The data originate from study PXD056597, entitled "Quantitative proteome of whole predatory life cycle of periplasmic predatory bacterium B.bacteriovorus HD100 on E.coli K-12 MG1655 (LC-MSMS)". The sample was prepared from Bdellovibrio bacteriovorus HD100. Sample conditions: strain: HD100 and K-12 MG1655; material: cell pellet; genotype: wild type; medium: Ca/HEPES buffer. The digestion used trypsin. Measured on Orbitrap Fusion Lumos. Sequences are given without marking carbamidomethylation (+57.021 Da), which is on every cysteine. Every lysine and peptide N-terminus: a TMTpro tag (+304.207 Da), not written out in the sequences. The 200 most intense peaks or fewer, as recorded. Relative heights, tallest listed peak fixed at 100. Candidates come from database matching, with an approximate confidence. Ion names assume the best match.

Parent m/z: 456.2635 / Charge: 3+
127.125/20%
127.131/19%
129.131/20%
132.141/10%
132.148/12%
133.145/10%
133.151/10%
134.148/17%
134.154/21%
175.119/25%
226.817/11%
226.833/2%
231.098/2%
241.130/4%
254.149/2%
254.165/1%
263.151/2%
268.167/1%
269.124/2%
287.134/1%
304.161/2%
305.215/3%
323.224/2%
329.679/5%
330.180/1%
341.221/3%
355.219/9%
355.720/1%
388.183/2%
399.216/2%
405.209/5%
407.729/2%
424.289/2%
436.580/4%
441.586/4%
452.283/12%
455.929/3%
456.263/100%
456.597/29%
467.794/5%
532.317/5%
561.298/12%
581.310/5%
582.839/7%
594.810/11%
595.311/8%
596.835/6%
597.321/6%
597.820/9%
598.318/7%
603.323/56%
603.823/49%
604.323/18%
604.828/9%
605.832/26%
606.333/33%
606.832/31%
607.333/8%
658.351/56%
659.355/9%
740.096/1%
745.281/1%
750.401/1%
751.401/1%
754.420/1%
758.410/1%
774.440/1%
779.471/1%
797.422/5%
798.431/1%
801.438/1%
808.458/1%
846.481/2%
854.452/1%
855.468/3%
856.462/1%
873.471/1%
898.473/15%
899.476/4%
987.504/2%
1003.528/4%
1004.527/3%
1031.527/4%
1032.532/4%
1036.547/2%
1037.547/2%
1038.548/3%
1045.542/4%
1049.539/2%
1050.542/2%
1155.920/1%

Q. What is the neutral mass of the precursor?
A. Evaluating 3 × (m/z − 1.00728) gives 1365.769 Da.

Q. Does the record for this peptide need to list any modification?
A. No.

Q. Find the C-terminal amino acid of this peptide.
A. Arginine, i.e. R.

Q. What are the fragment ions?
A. 175.119 [y(1) +R] | 304.161 [y(2) +E] | 405.209 [y(3) +T] | 561.298 [y(5) +GV] | 658.351 [y(6) +P] | 329.679 [y(6)^2] | 407.729 [y(7)^2 +R] | 452.283 [b(1) +F] | 355.219 [b(3)^2 +TR] | 532.317 [b(7)^2] | 596.835 [b(8)^2 +E] | 287.134 [y(2)-NH3] | 388.183 [y(3)-NH3] | 797.422 [y(7)-NH3] | 399.216 [y(7)-NH3^2] | 898.473 [y(8)-NH3] | 846.481 [b(5)-NH3] | 424.289 [a(1)] | 456.263 [p^3] | 231.098 [internal TE] | 254.149 [internal PGV] | 305.215 [intact tag] | 127.125 [reporter] | 127.131 [reporter] | 129.131 [reporter] | 132.141 [reporter] | 132.148 [reporter] | 133.145 [reporter] | 133.151 [reporter] | 134.148 [reporter] | 134.154 [reporter] | 330.180 [y(6)^2 isotope] | 355.720 [b(3)^2 isotope] | 456.597 [p^3 isotope] | 659.355 [y(6) isotope] | 798.431 [y(7)-NH3 isotope] | 899.476 [y(8)-NH3 isotope]

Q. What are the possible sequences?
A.
* FTRPGVTER (99%)

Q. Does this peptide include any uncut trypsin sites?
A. No missed sites.

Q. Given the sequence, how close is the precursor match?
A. By calculation the m/z is 456.2636, which means an error of -0.2 ppm.

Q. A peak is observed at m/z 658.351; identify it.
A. At m/z 658.351 the ion is y(6), which denotes the last 6 residues (PGVTER), charge 1+.

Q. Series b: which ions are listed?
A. b1, b3, b7 and b8.